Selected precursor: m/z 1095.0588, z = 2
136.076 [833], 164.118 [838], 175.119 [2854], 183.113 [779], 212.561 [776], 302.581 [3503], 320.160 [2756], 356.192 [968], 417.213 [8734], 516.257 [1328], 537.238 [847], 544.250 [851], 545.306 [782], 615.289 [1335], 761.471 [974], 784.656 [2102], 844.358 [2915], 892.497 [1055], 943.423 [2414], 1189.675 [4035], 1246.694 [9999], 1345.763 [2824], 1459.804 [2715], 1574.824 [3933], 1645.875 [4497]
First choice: VSGYHADNVGPSIMGGFVLIR
Conf.: probable
Modified residues: none
Elemental formula: C98H153N27O28S
Mass error: -3.1 ppm
Share of listed intensity explained: 66%
Bond coverage: 9 of 20
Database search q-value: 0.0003
Protein: Homoserine kinase (KK1_037554, A0A151REK0)
Residues: 132-152
Neutral mass: 2188.103 Da
Residues the ladder does not order: V1-H5, P11-I13, G15-I20
Labelled peaks:
175.12 → y1
761.47 → y7
892.50 → y8
1189.68 → y11
1246.69 → y12
1345.76 → y13
1459.80 → y14
1574.82 → y15
1645.88 → y16
544.25 → b5
615.29 → b6
844.36 → b8
943.42 → b9
516.26 → a5
136.08 → imm Y

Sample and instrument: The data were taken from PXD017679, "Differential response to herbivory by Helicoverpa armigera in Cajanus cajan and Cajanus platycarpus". The sample material stems from Cajanus cajan. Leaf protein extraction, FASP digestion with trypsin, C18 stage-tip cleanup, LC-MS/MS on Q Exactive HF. Digestion: trypsin. Instrument used: Q Exactive HF.